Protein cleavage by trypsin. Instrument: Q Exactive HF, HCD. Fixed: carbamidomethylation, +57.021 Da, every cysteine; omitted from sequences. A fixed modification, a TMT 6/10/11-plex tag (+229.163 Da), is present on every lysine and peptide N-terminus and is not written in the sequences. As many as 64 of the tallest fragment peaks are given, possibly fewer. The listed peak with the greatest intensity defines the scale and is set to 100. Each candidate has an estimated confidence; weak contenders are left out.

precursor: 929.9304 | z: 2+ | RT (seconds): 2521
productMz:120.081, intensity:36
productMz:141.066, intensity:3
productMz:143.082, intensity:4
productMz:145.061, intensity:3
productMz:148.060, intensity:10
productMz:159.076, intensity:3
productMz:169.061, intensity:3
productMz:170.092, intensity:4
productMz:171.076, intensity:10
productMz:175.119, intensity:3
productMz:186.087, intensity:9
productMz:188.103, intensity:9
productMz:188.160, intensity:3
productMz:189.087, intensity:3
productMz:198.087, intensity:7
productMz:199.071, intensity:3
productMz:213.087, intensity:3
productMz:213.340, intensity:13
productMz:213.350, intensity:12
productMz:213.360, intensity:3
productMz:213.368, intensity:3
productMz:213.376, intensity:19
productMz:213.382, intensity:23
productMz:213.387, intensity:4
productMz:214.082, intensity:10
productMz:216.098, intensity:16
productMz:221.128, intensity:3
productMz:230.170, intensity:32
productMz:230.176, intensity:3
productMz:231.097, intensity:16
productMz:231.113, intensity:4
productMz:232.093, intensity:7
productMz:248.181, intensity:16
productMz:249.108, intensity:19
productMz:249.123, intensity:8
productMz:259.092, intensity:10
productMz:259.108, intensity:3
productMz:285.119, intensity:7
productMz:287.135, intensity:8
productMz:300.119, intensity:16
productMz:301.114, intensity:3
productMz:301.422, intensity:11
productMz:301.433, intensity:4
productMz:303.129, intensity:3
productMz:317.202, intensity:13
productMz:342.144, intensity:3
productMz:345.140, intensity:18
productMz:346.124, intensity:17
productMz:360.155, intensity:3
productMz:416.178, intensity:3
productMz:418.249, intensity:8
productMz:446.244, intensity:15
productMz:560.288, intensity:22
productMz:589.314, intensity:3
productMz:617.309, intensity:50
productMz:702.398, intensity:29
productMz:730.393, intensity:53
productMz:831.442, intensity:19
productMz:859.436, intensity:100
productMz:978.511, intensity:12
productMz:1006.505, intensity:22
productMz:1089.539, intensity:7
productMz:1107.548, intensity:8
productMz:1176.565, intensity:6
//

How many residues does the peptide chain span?
Number of residues: 16.

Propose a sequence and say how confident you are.
SENGLEFTSSGSANTE
Conf.: 99%

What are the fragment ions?
859.44 (b6); 730.39 (b5); 617.31 (b4); 120.08 (imm(F)); 230.17 (tag ion); 702.40 (a5); 1006.51 (b7); 560.29 (b3); 249.11 (y2); 831.44 (a6); 345.14 (y3-H2O); 346.12 (y3-NH3); 216.10 (int NT); 231.10 (y2-H2O); 446.24 (b2); 317.20 (b1); 978.51 (a7); 214.08 (int SSG-H2O); 148.06 (y1); 171.08 (int TS-H2O); 186.09 (int AN); 188.10 (int NT-CO); 418.25 (a2); 249.12 (int FT); 287.14 (int ANT); 1107.55 (b8); 1089.54 (b8-H2O); 232.09 (int SSG); 198.09 (int NT-H2O); 1176.57 (b9-H2O); 231.11 (int FT-H2O); 159.08 (int SA); 145.06 (int SG); 303.13 (int SGSA); 416.18 (y4-H2O); 221.13 (int FT-CO); 589.31 (a4); 189.09 (int TS); 141.07 (int SA-H2O); 301.11 (int ENG)

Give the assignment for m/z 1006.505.
That peak, m/z 1006.505, is b7: the first 7 residues (SENGLEF), charge 1+.